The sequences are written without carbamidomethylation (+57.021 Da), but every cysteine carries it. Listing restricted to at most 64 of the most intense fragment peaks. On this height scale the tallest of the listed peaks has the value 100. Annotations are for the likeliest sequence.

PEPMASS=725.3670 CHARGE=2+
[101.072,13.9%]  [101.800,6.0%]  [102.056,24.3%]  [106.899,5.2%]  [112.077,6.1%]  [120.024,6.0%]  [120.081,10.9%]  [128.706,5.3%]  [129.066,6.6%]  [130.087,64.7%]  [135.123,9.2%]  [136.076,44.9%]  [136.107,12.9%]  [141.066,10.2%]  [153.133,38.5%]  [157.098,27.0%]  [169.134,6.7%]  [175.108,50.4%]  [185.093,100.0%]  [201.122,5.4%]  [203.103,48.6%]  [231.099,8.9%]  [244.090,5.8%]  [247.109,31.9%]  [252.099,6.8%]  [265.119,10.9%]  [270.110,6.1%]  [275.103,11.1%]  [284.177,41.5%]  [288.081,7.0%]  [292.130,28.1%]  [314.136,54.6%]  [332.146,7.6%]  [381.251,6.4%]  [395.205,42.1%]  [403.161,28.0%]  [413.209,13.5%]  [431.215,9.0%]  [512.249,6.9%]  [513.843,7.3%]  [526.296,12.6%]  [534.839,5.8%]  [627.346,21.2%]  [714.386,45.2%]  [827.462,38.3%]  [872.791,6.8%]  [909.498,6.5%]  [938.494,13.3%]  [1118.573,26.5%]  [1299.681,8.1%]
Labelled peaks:
ion	m/z
y1+	153.133
y2+	284.177
y3+	413.209
y4+	526.296
y5+	627.346
y6+	714.386
y7+	827.462
y9+	1118.573
b2+	203.103
b3+	332.146
y1-H2O+	135.123
y1-NH3+	136.107
y3-H2O+	395.205
y8-NH3+	938.494
b2-H2O+	185.093
b3-H2O+	314.136
a2+	175.108
internal LS	201.122
internal TE	231.099
internal YQ	292.130
internal STLE	431.215
imm(Q)	101.072
imm(E)	102.056
imm(Y)	136.076
Peptide: TTEYQLSTLEMK[+6.0201], 0.99
Modifications: a heavy SILAC label on K12
Monoisotopic mass: 1448.7164 Da
Mass error: +2.1 ppm
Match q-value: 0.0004
Protein match: Keratin, type I cytoskeletal 20 (Krt20, Q9D312)
Residues the ladder does not order: Y4-Q5

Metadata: organism=Mus musculus. The study measures protein turnover and expression of intestinal epithelial cell proteins in mice by in vivo stable isotope labelling over time. Five intestinal segments are compared, and germ-free mice are compared with conventionally raised mice. For digestion, trypsin was used. The fragmentation method was HCD.